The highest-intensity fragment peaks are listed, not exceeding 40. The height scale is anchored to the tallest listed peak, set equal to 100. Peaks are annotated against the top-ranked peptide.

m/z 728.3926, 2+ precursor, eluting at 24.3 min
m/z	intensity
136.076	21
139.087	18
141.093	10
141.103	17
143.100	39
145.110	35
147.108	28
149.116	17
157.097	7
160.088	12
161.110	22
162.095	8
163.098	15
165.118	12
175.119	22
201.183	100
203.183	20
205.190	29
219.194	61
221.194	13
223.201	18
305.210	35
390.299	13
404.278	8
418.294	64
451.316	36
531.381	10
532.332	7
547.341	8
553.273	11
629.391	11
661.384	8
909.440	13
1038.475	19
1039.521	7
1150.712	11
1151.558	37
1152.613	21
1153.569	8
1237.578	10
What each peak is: y1 +R (175.119), y4 +QYS (553.273), y7 +NLE (909.440), y8 +E (1038.475), b1 +[iTRAQ8plex]-L (418.294), b2 +E (547.341), b3 +N (661.384), a1 (390.299), immonium Y (136.076), whole tag (305.210)
Likeliest peptide: [iTRAQ8plex]-LENLEQYSR
Reliability: near certain, 99%
Lower-ranked matches: nothing close
Mods: an iTRAQ 8-plex tag on the N-terminus; Elemental formula: C56[13C]7H102N17[15N]O21; Monoisotopic mass: 1454.7672 Da; Precursor error: +2.4 ppm; Backbone bonds with an ion: 5 of 8; Protein: Neuronal pentraxin 1 (A0A3Q1H6P9); Precursor neutral mass: 1454.771 Da; Order taken from the database: L4-E5, Q6-S8

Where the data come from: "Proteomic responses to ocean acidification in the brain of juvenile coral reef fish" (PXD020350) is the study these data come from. The analysed material came from Acanthochromis polyacanthus. Recorded for this sample: material: whole brain; time: juvenile, 5 weeks old; extract: protein, tryptic peptides, SCX fractionated; mixed channels: control and elevated CO2 (short-term, long-term, inter-generational) for sensitive and tolerant parental phenotypes. Digest: trypsin. Instrument | Q Exactive HF.